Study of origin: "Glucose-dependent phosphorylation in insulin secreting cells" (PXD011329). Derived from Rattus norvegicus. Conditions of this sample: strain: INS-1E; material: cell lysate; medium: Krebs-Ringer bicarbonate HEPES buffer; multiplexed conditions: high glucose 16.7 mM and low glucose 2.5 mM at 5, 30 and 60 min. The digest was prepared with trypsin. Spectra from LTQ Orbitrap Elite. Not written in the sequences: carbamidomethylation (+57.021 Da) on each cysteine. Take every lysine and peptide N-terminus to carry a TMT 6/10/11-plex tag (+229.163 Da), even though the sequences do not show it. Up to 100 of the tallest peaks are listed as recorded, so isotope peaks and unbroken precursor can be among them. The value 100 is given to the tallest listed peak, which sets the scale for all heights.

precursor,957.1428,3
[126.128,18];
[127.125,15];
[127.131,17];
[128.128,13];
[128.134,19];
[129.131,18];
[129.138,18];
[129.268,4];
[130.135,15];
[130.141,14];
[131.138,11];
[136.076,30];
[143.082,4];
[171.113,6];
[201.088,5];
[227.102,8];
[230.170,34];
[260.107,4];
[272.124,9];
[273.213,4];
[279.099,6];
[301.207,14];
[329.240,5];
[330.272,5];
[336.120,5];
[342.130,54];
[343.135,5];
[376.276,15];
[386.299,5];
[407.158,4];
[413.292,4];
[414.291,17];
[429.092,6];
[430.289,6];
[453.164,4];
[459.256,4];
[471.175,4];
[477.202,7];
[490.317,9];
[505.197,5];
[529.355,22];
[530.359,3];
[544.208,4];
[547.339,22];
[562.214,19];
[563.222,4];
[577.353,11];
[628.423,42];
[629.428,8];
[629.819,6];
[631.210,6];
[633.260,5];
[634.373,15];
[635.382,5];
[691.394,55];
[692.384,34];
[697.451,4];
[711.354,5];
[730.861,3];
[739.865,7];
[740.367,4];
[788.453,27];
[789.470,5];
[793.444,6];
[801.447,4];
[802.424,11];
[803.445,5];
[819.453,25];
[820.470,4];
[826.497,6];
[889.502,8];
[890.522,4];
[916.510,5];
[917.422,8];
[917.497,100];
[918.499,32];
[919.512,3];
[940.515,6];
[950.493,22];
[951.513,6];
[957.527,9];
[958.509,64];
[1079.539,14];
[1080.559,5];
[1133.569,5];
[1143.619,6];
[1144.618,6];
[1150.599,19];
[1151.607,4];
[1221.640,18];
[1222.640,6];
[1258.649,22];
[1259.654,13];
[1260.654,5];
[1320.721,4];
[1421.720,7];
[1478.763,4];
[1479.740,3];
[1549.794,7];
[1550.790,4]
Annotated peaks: 126.128 (reporter ion), 127.125 (reporter ion), 127.131 (reporter ion), 128.128 (reporter ion), 128.134 (reporter ion), 129.131 (reporter ion), 129.138 (reporter ion), 130.135 (reporter ion), 130.141 (reporter ion), 131.138 (reporter ion), 136.076 (immonium Y), 143.082 (int. AA), 171.113 (int. AV), 201.088 (int. AE), 227.102 (int. EP), 230.170 (whole tag), 260.107 (int. VC), 272.124 (int. AAE), 279.099 (int. DY), 329.240 (b1+), 336.120 (int. DYG), 342.130 (int. PED), 343.135 (int. PED 13C), 376.276 (y1+), 407.158 (int. DYGA), 430.289 (b2+), 471.175 (int. EPED), 490.317 (y2+), 505.197 (int. PEDY), 529.355 (b3+), 530.359 (b3+ 13C), 547.339 (y3+), 562.214 (int. PEDYG), 563.222 (int. PEDYG 13C), 628.423 (b4+), 629.428 (b4+ 13C), 634.373 (y4+), 635.382 (y4+ 13C), 691.394 (y5+), 788.453 (b5+), 801.447 (y6-H2O+), 802.424 (y6-NH3+), 819.453 (y6+), 889.502 (a6+), 917.497 (b6+), 918.499 (b6+ 13C), 950.493 (y7+), 1079.539 (y8+)
Leading candidate: VTVVCEPEDYGAVAAEMQGSGNK, probability 0.99
Modified residues: only the fixed ones
Theoretical neutral mass: 2868.4039 Da
Mass error: +0.9 ppm
Bonds covered: 14 of 22
From protein: Bifunctional purine biosynthesis protein ATIC (Atic, O35567)
Residues: 142-164
Taxon: Rattus norvegicus
Measured neutral mass: 2868.407 Da